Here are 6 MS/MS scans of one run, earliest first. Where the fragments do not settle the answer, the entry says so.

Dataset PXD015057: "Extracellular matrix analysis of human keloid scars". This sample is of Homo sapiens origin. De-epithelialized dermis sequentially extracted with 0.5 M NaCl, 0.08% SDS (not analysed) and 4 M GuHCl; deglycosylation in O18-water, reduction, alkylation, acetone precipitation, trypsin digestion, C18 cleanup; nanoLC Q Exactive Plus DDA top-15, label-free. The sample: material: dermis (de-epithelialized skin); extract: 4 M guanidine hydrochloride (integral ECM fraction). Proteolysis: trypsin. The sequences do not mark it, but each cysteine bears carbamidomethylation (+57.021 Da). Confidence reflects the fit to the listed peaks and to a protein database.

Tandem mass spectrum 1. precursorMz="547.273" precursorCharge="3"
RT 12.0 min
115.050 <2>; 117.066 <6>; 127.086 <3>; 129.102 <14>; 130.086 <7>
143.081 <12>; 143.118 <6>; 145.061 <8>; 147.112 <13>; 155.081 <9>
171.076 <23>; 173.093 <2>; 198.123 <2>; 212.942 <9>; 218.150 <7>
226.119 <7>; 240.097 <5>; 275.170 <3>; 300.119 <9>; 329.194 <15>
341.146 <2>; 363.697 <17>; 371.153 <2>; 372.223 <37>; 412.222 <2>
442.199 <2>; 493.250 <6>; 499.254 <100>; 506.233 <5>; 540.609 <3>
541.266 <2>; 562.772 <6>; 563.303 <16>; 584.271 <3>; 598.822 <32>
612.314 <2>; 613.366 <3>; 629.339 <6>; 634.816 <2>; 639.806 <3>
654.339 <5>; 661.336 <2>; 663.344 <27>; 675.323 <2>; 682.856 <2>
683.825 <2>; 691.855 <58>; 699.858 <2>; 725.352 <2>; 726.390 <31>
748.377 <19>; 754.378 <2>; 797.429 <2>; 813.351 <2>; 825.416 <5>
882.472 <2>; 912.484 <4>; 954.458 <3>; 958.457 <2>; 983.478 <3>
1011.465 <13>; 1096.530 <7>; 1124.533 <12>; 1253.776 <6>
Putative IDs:
  GSP[+15.9949]GEAGRP[+15.9949]GEAGLPGAK 75%
Observed mass: 1638.797 Da
Identified fragments: {"117.066": "a2", "127.086": "int(PG-28)", "129.102": "y1-18", "130.086": "y1-17", "143.081": "int(P[+15.9949]G-28)", "145.061": "b2", "147.112": "y1", "155.081": "int(PG)", "171.076": "int(P[+15.9949]G)", "218.150": "y2", "226.119": "int(PGA)", "240.097": "b3-18", "275.170": "y3", "300.119": "int(P[+15.9949]GE)", "371.153": "int(P[+15.9949]GEA)", "372.223": "y4", "499.254": "y16(3+)", "541.266": "p-18(3+)", "563.303": "y12(2+)", "598.822": "y13(2+)", "613.366": "y7", "654.339": "y14-18(2+)", "663.344": "y14(2+)", "691.855": "y15(2+)", "748.377": "y16(2+)", "912.484": "y10"}

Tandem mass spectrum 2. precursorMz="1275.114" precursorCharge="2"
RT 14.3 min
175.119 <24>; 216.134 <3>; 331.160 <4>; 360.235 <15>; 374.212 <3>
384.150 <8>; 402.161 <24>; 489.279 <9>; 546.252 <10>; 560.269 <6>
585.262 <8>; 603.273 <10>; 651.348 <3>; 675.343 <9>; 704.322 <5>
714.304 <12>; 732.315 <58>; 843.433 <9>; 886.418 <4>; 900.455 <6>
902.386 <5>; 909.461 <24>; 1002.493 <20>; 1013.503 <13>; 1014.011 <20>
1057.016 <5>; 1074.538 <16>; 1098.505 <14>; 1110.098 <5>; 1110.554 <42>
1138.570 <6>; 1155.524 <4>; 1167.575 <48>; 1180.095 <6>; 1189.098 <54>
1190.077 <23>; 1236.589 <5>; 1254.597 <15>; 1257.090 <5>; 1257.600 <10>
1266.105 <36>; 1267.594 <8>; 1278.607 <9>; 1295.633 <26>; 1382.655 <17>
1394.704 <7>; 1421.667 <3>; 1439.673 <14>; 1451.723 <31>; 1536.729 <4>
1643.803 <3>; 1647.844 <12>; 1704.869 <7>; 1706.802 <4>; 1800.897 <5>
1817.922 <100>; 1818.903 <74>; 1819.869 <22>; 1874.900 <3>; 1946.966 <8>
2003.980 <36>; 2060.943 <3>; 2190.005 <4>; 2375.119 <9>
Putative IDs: no reliable match
Observed mass: 2548.213 Da

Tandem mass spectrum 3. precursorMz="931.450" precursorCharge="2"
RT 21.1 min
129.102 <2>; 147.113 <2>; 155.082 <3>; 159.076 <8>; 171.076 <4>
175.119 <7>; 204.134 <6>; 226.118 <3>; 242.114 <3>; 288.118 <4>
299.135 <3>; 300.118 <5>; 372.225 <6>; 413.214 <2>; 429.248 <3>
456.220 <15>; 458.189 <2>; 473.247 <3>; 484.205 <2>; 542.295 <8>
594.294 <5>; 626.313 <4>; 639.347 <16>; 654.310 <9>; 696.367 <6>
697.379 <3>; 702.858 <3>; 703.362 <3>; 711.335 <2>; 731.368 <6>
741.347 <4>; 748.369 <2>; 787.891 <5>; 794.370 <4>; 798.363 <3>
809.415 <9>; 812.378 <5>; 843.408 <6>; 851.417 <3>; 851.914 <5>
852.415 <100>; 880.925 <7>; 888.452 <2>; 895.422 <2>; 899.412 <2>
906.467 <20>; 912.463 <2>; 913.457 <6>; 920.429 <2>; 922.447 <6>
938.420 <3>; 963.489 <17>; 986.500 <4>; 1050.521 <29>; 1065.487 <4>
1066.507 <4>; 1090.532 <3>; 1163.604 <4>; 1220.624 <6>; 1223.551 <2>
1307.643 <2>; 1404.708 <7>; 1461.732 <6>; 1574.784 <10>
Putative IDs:
  TGP[+15.9949]P[+15.9949]GP[+15.9949]SGISGPP[+15.9949]GPP[+15.9949]GPAGK 70%
Observed mass: 1860.885 Da
Identified fragments: {"129.102": "y1-18", "147.113": "y1", "155.082": "int(GP)", "159.076": "b2", "171.076": "int(GP[+15.9949])", "204.134": "y2", "226.118": "int(GPA)", "242.114": "int(SGP)", "372.225": "y4", "429.248": "y5", "484.205": "int(P[+15.9949]P[+15.9949]GP[+15.9949]S)", "542.295": "y6", "639.347": "y7", "696.367": "y8", "794.370": "b9-18", "809.415": "y9", "812.378": "b9", "843.408": "y19-18(2+)", "852.415": "y19(2+)", "880.925": "y20(2+)", "899.412": "b10", "906.467": "y10", "922.447": "p-18(2+)", "938.420": "b11-18", "963.489": "y11", "1050.521": "y12", "1163.604": "y13", "1220.624": "y14", "1223.551": "b14"}

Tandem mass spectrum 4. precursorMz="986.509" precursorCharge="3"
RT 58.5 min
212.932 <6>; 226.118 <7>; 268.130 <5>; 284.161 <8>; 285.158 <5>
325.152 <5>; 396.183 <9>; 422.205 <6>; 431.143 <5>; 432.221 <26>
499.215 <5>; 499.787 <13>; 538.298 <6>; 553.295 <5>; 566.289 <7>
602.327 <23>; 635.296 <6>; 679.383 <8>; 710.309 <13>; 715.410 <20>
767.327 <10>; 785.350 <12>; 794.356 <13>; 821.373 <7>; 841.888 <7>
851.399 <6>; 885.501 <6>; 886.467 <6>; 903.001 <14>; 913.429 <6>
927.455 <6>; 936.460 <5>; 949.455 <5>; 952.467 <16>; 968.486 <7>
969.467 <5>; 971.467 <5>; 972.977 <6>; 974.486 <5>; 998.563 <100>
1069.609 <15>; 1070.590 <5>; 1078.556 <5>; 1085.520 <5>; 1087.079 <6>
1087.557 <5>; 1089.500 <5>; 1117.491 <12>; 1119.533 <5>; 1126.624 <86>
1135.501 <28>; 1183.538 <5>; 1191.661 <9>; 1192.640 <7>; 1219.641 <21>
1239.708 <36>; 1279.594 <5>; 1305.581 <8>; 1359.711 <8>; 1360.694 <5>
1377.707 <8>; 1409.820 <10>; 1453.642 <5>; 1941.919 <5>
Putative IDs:
  GPSGEAGTAGPP[+15.9949]GTP[+15.9949]GPQGLLGAP[+15.9949]GILGLP[+15.9949]GSR 35%
Observed mass: 2956.505 Da
Identified fragments: {"226.118": "int(PQ)", "268.130": "int(GPP[+15.9949])", "284.161": "int(P[+15.9949]GI)", "325.152": "int(GPP[+15.9949]G)", "432.221": "y4", "499.215": "b6", "499.787": "y10(2+)", "602.327": "y6", "710.309": "b9-18", "715.410": "y7", "767.327": "b10-18", "785.350": "b10", "903.001": "y19(2+)", "998.563": "y10", "1069.609": "y11", "1087.079": "y23(2+)", "1126.624": "y12", "1135.501": "b14-18", "1192.640": "y26-18(2+)", "1239.708": "y13", "1305.581": "b16-18", "1409.820": "y15", "1941.919": "b23-18"}

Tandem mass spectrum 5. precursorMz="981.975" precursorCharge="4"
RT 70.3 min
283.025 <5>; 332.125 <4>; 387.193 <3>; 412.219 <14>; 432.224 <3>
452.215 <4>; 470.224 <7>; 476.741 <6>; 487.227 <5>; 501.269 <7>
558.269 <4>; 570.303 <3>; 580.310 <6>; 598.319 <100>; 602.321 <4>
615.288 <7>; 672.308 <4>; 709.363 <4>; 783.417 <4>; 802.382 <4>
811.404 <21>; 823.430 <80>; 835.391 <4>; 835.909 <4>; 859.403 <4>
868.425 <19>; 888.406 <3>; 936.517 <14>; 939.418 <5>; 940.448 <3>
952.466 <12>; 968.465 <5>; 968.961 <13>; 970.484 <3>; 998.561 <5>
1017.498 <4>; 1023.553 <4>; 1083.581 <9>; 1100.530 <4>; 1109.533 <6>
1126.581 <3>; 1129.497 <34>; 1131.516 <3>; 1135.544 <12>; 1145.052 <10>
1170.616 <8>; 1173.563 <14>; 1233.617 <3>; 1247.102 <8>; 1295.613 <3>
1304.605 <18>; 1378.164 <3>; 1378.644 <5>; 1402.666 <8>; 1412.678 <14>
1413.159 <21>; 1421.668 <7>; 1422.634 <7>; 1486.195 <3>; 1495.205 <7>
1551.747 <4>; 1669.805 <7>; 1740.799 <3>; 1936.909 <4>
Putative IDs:
  GRTGDAGPVGPP[+15.9949]GPP[+15.9949]GPP[+15.9949]GPP[+15.9949]GPPSAGFDFSFLPQPPQEK 65%
Observed mass: 3923.871 Da
Identified fragments: {"387.193": "y3-17", "412.219": "y7(2+)", "452.215": "int(PPQE)", "487.227": "b5", "501.269": "y4", "558.269": "b6", "580.310": "y5-18", "598.319": "y5", "615.288": "b7", "709.363": "y6-17", "783.417": "a9", "811.404": "b9", "823.430": "y7", "835.391": "b19(2+)", "868.425": "b10", "936.517": "y8", "940.448": "b21(2+)", "968.961": "b22(2+)", "1017.498": "b23(2+)", "1083.581": "y9", "1100.530": "b25-18(2+)", "1109.533": "b25(2+)", "1135.544": "b13", "1145.052": "b26(2+)", "1170.616": "y10", "1173.563": "b27(2+)", "1247.102": "b28(2+)", "1295.613": "b29-18(2+)", "1304.605": "b29(2+)", "1378.164": "b30(2+)", "1402.666": "b16", "1412.678": "b31-18(2+)", "1413.159": "b31-17(2+)", "1421.668": "b31(2+)", "1486.195": "b32-18(2+)", "1495.205": "b32(2+)", "1551.747": "b33(2+)", "1669.805": "b19", "1936.909": "b22"}

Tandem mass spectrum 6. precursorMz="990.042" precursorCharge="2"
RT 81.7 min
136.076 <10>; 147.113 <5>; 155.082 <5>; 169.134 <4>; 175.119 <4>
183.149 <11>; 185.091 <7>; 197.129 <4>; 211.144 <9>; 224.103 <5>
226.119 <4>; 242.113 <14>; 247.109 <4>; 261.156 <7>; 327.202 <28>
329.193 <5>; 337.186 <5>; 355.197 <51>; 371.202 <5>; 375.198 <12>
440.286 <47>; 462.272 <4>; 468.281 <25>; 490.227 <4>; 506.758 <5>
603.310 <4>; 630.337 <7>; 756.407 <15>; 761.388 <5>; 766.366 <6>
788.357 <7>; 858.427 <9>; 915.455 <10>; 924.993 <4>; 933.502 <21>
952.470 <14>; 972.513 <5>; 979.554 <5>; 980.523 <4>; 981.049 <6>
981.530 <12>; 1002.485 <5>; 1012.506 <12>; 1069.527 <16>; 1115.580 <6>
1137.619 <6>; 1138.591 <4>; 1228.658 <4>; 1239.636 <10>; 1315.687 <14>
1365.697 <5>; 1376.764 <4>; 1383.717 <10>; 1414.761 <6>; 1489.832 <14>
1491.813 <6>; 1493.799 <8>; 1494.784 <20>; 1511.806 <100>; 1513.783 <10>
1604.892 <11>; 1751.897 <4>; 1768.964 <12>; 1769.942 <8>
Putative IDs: none found
Observed mass: 1978.069 Da